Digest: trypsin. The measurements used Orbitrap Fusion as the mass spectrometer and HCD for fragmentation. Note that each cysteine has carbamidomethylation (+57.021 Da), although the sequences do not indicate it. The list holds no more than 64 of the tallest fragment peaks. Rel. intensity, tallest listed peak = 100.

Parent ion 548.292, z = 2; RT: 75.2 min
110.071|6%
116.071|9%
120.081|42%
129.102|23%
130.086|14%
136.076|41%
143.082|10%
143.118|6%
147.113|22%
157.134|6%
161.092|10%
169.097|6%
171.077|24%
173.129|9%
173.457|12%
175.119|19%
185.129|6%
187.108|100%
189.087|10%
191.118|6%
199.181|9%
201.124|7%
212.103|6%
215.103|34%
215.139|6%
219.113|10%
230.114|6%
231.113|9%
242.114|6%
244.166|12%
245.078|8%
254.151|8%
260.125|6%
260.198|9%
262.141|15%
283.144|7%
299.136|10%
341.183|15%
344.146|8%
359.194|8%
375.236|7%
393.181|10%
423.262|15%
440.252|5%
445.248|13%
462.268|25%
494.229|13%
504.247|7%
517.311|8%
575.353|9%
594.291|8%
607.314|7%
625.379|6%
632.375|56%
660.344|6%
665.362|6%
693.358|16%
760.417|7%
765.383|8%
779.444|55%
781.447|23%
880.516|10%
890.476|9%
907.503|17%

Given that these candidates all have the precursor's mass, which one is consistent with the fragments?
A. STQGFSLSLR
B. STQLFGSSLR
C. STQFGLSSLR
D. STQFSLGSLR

C, i.e. STQFGLSSLR. The b and y ion matches total 6 for A, 6 for B, 8 for C and 6 for D.

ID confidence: 99%
Identified fragments:
y(1)	175.119
y(3)	375.236
y(4)	462.268
y(5)	575.353
y(6)	632.375
y(7)	779.444
y(8)	907.503
b(2)	189.087
y(8)-NH3	890.476
b(2)-H2O	171.077
b(3)-H2O	299.136
a(2)	161.092
F immonium	120.081
Likely co-fragmented peptide: KYTGSGVLASAITMDK, 3+, precursor 547.96. Ions: y(1) 147.113, y(2) 262.141, y(3) 393.181, y(4) 494.229, b(6) 594.291, y(5) 607.314, b(7) 693.358, y(7) 765.383